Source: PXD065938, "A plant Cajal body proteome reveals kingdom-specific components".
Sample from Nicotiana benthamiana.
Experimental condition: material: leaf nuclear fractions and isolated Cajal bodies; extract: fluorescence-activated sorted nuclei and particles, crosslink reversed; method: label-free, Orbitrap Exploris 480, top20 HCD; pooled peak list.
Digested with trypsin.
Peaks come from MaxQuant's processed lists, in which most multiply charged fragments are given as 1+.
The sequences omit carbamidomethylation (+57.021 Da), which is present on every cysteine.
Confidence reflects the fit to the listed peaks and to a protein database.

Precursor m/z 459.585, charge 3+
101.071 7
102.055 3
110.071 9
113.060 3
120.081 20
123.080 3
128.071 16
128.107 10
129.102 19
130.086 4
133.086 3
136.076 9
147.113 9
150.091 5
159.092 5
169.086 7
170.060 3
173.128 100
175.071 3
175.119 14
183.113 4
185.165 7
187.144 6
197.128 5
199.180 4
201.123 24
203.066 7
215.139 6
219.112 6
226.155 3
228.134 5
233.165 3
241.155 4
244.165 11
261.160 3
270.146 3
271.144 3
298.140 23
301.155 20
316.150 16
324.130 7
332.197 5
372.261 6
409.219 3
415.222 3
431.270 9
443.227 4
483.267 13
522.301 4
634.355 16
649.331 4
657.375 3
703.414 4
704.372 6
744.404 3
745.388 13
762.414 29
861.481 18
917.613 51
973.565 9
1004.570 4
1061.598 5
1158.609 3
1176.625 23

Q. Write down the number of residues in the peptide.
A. The peptide has 12 residues.

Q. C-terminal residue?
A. Lysine, symbol K.

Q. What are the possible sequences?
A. SIDSLVQFDKPK 99%

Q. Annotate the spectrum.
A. immonium Q 101.071, immonium F 120.081, y1-H2O 129.102, y1-NH3 130.086, y1 147.113, a2 173.128, int. DS-CO 175.071, b2-H2O 183.113, b2 201.123, int. DS 203.066, y2-H2O 226.155, int. VQ 228.134, y2 244.165, b3-H2O 298.140, b3 316.150, y3 372.261, int. DSLV 415.222, y9-H2O++ 522.301, y5 634.355, y6-H2O 744.404, y6-NH3 745.388, y6 762.414, y7 861.481, y9 1061.598, y10-H2O 1158.609, y10 1176.625

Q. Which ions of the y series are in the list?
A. y1, y2, y3, y5, y6, y7, y9 and y10.

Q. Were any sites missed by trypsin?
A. Count: 0.

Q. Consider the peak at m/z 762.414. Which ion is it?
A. The m/z 762.414 peak is y6, meaning the last 6 residues (QFDKPK), charge 1+.